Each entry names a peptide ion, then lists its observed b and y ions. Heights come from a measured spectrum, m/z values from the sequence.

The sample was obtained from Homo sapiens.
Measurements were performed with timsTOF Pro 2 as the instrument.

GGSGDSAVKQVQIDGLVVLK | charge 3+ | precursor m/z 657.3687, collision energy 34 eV
1211.736: 54 y11 | 1114.549: 30 b12 | 1083.677: 28 y10 | 986.490: 41 b11 |
984.609: 33 y9 | 928.528: 46 y18^2 | 887.422: 81 b10 | 885.012: 54 y17^2 |
856.550: 87 y8 | 856.501: 52 y16^2 | 798.988: 100 y15^2 | 759.363: 48 b9 |
755.472: 36 y14^2 | 743.466: 64 y7 | 719.953: 66 y13^2 | 670.419: 74 y12^2 |
631.268: 30 b8 | 628.439: 46 y6 | 571.418: 54 y5 | 532.200: 41 b7 |
458.334: 62 y4 | 374.131: 52 b5 | 359.265: 46 y3 | 260.197: 91 y2 |
202.082: 48 b3

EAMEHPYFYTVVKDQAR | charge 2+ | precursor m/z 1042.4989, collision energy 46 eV
1623.828: 25 y13 | 1486.769: 25 y12 | 1269.525: 45 b10 | 1005.413: 75 b8 |
916.521: 59 y8 | 815.473: 53 y7 | 598.229: 96 b5 | 461.170: 100 b4

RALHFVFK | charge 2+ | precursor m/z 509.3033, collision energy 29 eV
871.494: 46 b7 | 724.425: 47 b6 | 625.357: 34 b5 | 540.318: 28 y4 |
478.288: 7 b4 | 341.230: 100 b3 | 294.181: 32 y2

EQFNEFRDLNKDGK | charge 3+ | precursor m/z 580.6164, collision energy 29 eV
1066.459: 16 b8 | 945.511: 32 y8 | 805.900: 50 y13^2 | 797.368: 61 b13^2 |
789.410: 41 y7 | 768.857: 34 b12^2 | 741.870: 100 y12^2 | 674.383: 75 y6 |
668.336: 98 y11^2 | 611.315: 45 y10^2 | 561.299: 39 y5 | 546.793: 61 y9^2 |
519.220: 37 b4 | 473.259: 35 y8^2 | 405.177: 37 b3 | 395.209: 34 y7^2 |
319.161: 34 y3 | 258.108: 29 b2 | 204.134: 38 y2